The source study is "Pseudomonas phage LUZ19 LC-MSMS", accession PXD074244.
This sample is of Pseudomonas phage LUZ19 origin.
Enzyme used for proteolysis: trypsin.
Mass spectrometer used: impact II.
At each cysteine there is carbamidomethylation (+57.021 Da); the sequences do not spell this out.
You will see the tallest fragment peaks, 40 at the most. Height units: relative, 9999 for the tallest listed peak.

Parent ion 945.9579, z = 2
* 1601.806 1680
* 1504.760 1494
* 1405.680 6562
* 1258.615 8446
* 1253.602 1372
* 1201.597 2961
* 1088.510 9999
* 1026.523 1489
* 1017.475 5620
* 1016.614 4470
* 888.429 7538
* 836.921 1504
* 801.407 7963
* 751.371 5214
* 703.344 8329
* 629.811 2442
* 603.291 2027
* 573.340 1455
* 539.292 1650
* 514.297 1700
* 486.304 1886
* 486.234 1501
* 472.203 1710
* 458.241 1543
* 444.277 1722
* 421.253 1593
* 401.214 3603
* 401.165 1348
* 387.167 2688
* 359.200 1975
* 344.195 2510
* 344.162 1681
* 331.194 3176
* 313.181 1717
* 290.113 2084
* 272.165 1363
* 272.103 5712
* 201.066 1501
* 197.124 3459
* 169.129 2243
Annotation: 421.253 (y3) | 751.371 (y6) | 888.429 (y7) | 1017.475 (y8) | 1088.510 (y9) | 1201.597 (y10) | 1258.615 (y11) | 629.811 (y11 2+) | 1405.680 (y12) | 703.344 (y12 2+) | 1504.760 (y13) | 1601.806 (y14) | 801.407 (y14 2+) | 836.921 (y15 2+) | 290.113 (b3) | 387.167 (b4) | 486.234 (b5) | 201.066 (b2-H2O) | 272.103 (b3-H2O) | 458.241 (a5) | 344.195 (int PVF) | 401.214 (int PVFG) | 514.297 (int PVFGL)
Peptide candidates:
- MSAPVFGLAEHSNEVFR | almost certain, 99%
Modifications: none
Calculated mass: 1889.9094 Da
Mass error: -4.3 ppm
Explained intensity: 73%
From protein: Internal virion protein (gp37, A9J7C5)
Organism: Pseudomonas phage
Measured neutral mass: 1889.901 Da